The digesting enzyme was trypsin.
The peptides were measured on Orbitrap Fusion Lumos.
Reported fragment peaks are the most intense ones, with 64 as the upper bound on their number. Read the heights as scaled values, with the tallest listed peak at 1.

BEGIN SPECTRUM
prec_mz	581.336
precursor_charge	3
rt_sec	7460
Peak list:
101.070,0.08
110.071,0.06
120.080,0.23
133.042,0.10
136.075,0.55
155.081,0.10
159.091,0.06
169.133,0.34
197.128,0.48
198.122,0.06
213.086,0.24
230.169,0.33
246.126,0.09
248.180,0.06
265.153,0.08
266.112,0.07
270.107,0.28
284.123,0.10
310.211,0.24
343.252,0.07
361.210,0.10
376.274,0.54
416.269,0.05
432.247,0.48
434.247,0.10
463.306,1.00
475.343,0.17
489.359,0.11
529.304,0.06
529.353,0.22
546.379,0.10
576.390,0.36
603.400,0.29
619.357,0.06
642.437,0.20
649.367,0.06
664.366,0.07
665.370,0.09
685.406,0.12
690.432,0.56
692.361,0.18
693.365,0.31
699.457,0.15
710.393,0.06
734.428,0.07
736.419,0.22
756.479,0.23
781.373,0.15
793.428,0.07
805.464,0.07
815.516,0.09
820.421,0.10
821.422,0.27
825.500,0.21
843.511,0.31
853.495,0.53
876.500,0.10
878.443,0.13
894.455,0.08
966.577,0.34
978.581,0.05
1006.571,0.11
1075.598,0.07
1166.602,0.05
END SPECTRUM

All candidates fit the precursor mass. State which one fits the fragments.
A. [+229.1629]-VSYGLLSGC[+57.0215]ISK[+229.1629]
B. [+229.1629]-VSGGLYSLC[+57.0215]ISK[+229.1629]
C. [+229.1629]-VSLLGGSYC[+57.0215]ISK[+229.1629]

Option C, [+229.1629]-VSLLGGSYC[+57.0215]ISK[+229.1629].

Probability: 0.99
Ions assigned: 133.042: imm. C(cam), 136.075: imm. Y, 230.169: tag ion, 376.274: y1, 416.269: b2, 463.306: y2, 529.353: b3, 576.390: y3, 642.437: b4, 699.457: b5, 736.419: y4, 756.479: b6, 815.516: a7, 825.500: b7-H2O, 843.511: b7, 978.581: a8, 1006.571: b8, 1166.602: b9